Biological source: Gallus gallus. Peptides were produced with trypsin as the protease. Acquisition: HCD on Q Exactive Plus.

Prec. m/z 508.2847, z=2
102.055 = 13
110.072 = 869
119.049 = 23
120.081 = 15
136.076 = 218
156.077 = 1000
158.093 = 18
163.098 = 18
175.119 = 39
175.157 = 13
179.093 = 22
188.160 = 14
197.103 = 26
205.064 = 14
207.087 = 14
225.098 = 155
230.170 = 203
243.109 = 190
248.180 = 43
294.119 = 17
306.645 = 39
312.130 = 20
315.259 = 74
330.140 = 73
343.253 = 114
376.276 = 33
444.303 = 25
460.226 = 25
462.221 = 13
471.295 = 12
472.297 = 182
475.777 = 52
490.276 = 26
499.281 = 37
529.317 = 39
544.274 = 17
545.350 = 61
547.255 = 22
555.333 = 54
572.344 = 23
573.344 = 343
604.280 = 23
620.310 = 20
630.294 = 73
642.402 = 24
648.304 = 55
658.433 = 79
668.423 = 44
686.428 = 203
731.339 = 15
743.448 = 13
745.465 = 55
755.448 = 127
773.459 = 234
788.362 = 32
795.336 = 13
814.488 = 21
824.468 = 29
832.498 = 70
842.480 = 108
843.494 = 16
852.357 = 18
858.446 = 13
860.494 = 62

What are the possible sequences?
[+229.1629]-IETLSSH (98%)

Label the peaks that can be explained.
156.077 (y1); 243.109 (y2); 330.140 (y3); 544.274 (y5); 343.253 (b1); 472.297 (b2); 573.344 (b3); 686.428 (b4); 773.459 (b5); 860.494 (b6); 225.098 (y2-H2O); 312.130 (y3-H2O); 555.333 (b3-H2O); 668.423 (b4-H2O); 755.448 (b5-H2O); 842.480 (b6-H2O); 315.259 (a1); 444.303 (a2); 545.350 (a3); 658.433 (a4); 745.465 (a5); 832.498 (a6); 499.281 (prec-H2O++); 102.055 (Imm-E); 110.072 (Imm-H); 230.170 (tag ion)